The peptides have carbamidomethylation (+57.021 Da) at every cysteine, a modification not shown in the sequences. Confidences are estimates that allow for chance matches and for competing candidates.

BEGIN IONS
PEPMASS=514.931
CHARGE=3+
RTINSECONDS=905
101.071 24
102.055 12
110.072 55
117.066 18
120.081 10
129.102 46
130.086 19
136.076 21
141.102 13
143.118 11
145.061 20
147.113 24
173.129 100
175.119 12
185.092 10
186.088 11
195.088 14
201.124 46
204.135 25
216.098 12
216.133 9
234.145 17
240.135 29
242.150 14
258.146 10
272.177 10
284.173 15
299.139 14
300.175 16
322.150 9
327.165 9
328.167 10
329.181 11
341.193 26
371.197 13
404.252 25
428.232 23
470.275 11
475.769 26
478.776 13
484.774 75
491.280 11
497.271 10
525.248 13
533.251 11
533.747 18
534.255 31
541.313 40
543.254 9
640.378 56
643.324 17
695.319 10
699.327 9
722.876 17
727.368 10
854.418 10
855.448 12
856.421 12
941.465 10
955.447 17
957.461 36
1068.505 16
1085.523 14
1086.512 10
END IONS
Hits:
* GSISIQTEEQIH(+15.99)GK 0.35
* another sequence or form 0.65
Precursor neutral mass: 1541.771 Da
Peaks accounted for:
101.07	immonium Q
102.06	immonium E
110.07	immonium H
117.07	a(2)
129.10	y(1)-H2O
130.09	y(1)-NH3
145.06	b(2)
147.11	y(1)
204.14	y(2)
240.14	b(3)-H2O
258.15	b(3)
327.17	b(4)-H2O
329.18	SIQ internal
470.28	y(4)
534.26	y(9)-H2O^2
643.32	y(11)^2
727.37	y(6)
856.42	y(7)
957.46	y(8)
1068.51	y(9)-NH3
1085.52	y(9)

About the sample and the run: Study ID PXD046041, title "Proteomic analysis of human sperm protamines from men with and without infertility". Species: Homo sapiens. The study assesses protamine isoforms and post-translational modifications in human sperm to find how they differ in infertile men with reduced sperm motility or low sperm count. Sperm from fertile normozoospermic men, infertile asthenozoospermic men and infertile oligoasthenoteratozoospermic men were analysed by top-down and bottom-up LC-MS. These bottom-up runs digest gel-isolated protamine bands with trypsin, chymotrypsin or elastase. Conditions of this sample: material: sperm; extract: acid-extracted protamines, gel bands of protamine 1 and 2. Proteolytic enzyme: trypsin. Tandem mass spectra were obtained on Orbitrap Fusion Lumos.